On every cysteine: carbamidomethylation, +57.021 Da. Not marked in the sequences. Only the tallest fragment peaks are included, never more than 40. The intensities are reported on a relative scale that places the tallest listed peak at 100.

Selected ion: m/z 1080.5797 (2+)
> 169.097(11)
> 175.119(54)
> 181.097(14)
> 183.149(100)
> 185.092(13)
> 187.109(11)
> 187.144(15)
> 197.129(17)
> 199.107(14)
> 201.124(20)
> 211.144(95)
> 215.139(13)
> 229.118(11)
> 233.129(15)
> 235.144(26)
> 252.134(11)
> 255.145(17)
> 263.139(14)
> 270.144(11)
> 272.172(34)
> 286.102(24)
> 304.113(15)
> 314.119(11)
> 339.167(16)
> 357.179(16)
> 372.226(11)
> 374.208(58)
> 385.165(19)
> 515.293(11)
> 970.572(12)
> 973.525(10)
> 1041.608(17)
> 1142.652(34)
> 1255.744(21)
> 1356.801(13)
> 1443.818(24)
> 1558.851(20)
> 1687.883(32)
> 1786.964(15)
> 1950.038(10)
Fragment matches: y1 +R (175.12); y2 +P (272.17); y5 +SGV (515.29); y9 (970.57); y10 +A (1041.61); y11 +T (1142.65); y12 +L (1255.74); y13 +T (1356.80); y14 +S (1443.82); y15 +D (1558.85); y16 +E (1687.88); y17 +V (1786.96); y18 +Y (1950.04); b2 +PI (211.14); b3 +Y (374.21); y2-NH3 (255.15); a2 (183.15); int. TL-CO (187.14); int. VP (197.13); int. VE-CO (201.12); int. TL (215.14); int. VE (229.12); int. YV-CO (235.14); int. YV (263.14); int. DST-H2O (286.10); int. DST (304.11)
Peptide call: PIYVEDSTLTATLLQSGVPR
Confidence in the match: secure, 99%
Molecular formula: C96H158N24O32 | Error: -1.2 ppm | Intensity explained: 80% | Taxon: Chlamydomonas reinhardtii | Measured neutral mass: 2159.145 Da | Cleavage: one end was not made by the enzyme

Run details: This one is from Chlamydomonas reinhardtii. Experimental condition: strain: M32; genotype: wild type; material: isolated cilia. Digestion was done with trypsin. Instrument = Q Exactive HF; fragmentation = HCD.